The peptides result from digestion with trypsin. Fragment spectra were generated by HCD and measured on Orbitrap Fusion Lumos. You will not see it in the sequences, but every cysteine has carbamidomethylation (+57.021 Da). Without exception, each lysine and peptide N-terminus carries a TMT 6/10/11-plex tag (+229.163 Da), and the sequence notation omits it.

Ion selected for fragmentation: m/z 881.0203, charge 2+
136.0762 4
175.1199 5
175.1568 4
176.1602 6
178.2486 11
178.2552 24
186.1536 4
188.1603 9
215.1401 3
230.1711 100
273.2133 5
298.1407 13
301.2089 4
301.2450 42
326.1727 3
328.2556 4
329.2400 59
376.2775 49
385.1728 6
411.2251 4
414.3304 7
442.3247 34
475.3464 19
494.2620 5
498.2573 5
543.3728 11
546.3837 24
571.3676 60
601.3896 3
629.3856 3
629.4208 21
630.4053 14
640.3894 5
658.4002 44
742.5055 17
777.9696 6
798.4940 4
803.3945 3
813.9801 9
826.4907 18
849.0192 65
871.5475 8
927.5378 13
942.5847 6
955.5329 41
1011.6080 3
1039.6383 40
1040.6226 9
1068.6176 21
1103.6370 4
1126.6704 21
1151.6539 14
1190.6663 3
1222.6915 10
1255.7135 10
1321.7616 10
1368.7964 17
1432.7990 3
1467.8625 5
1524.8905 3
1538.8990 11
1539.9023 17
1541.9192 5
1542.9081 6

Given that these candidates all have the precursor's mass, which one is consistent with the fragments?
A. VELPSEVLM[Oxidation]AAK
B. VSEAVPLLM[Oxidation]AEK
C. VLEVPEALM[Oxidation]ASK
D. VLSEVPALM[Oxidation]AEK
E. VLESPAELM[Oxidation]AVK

Candidate E. The b and y ion matches total 5 for A, 3 for B, 6 for C, 6 for D and 13 for E.

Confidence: secure, 99%
Interpreted peaks:
* 376.2775 = y1
* 475.3464 = y2
* 546.3837 = y3
* 1103.6370 = y8
* 1190.6663 = y9
* 1432.7990 = y11
* 329.2400 = b1
* 442.3247 = b2
* 571.3676 = b3
* 658.4002 = b4
* 826.4907 = b6
* 955.5329 = b7
* 1068.6176 = b8
* 629.4208 = y4-CH4SO
* 742.5055 = y5-CH4SO
* 871.5475 = y6-CH4SO
* 942.5847 = y7-CH4SO
* 1039.6383 = y8-CH4SO
* 1126.6704 = y9-CH4SO
* 1255.7135 = y10-CH4SO
* 1368.7964 = y11-CH4SO
* 640.3894 = b4-H2O
* 1151.6539 = b9-CH4SO
* 1222.6915 = b10-CH4SO
* 1321.7616 = b11-CH4SO
* 301.2450 = a1
* 414.3304 = a2
* 543.3728 = a3
* 630.4053 = a4
* 798.4940 = a6
* 927.5378 = a7
* 1040.6226 = a8
* 849.0192 = precursor-CH4SO++
* 298.1407 = internal PAE
* 385.1728 = internal ESPA
* 411.2251 = internal PAEL
* 230.1711 = cleaved tag